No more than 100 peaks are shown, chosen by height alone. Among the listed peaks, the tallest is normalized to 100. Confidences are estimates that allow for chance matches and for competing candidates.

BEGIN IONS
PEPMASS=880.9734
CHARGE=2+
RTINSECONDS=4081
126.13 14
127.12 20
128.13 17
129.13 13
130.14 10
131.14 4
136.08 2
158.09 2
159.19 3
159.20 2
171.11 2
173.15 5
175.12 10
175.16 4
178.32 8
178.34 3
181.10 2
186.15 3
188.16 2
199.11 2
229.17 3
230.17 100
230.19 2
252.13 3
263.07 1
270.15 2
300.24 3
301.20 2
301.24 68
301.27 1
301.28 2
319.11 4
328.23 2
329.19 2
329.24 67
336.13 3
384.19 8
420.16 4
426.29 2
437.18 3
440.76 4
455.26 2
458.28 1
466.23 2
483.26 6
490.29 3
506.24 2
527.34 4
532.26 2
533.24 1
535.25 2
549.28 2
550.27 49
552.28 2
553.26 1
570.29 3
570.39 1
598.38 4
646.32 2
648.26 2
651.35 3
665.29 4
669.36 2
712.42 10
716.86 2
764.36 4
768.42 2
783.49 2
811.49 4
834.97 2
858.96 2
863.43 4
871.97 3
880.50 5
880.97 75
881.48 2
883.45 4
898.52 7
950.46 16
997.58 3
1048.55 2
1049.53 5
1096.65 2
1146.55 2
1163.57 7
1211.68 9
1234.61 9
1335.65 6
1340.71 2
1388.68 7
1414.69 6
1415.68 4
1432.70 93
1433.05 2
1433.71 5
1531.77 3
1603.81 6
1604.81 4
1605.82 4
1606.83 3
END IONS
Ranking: no peptide assigned
Neutral mass: 1759.932 Da

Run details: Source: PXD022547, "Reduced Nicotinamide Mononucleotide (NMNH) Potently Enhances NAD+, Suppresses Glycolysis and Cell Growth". The sample under study is from Homo sapiens. Conditions of this sample: material: cultured cells. Digestion protease: trypsin. For these measurements the instrument was Orbitrap Fusion Lumos and fragmentation was done by HCD.